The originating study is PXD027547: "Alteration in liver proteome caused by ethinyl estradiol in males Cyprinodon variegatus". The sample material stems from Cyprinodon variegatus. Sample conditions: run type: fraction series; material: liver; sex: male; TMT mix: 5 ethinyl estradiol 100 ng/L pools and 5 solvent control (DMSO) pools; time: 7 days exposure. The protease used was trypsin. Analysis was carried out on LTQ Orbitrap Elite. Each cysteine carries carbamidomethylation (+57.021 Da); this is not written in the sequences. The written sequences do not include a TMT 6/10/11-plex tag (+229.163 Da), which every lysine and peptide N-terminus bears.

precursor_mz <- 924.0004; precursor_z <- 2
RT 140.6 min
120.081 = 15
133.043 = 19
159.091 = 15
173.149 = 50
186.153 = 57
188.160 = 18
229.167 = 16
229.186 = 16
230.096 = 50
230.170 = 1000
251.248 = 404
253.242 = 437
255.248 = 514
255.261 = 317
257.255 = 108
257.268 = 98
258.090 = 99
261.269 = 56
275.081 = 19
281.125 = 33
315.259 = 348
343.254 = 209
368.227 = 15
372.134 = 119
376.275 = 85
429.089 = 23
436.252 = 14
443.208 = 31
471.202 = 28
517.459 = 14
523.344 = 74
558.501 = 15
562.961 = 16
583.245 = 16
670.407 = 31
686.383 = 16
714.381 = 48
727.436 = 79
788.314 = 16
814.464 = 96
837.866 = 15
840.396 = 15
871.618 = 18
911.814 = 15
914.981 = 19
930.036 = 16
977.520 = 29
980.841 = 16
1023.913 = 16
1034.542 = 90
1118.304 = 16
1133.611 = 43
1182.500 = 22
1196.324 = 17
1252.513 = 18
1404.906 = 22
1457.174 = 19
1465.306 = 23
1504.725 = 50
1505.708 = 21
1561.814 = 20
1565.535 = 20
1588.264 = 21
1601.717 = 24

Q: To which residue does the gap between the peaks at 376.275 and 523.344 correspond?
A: The two peaks differ by 147.069; this matches phenylalanine (F), residue mass 147.068.

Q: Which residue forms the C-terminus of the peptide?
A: That is lysine (K).

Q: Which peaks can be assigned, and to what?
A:
imm. F	120.081
imm. C(cam)	133.043
whole tag	230.170
a1	315.259
b1	343.254
internal PCN	372.134
y1	376.275
internal PCNV	471.202
y2	523.344
y3	670.407
a4	686.383
b4	714.381
y4	727.436
y5	814.464
precursor-H2O 2+	914.981
y6	977.520
y7	1034.542
y8	1133.611
y11	1504.725

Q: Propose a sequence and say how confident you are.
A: IPCNVGYSGFFK - firm, 99%

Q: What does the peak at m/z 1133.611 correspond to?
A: The ion observed at m/z 1133.611 is y8. It represents the last 8 residues (VGYSGFFK), charge 1+.